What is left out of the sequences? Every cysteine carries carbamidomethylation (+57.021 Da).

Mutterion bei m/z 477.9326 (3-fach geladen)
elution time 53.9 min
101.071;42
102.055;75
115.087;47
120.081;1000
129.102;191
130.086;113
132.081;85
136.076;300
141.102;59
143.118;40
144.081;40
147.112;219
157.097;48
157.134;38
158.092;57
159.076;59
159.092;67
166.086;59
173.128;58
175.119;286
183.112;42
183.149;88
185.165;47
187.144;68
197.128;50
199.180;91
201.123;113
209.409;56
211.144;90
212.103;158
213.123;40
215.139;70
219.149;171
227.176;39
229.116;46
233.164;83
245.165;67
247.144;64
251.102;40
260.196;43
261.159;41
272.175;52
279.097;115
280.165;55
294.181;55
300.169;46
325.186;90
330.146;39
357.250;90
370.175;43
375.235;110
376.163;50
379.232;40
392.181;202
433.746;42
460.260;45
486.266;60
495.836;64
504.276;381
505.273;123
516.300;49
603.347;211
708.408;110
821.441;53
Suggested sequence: YDLIPNLVETVR [0.99]
Modified residues: none
Formula: C65H106N16O20
Share of listed intensity explained: 30%
Bonds covered: 6 of 11
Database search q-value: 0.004
Precursor neutral mass: 1430.776 Da
Stretches of unproven order: Y1-D2, I4-L7, T10-V11
Explained peaks: y4 at 504.28; imm Y at 136.08; y1 at 175.12; y5 at 603.35; b3 at 392.18; b2 at 279.10; y3 at 375.24; internal-IPN at 325.19; imm E at 102.06; y4-H2O at 486.27; y1-NH3 at 158.09; a2 at 251.10

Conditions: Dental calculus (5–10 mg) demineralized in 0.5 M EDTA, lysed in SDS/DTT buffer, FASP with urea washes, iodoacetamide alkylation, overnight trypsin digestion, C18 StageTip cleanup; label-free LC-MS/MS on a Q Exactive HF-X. Sample details: organism: Homo sapiens; material: dental calculus; extract: EDTA demineralization, FASP tryptic digest. Protease for the digest: trypsin.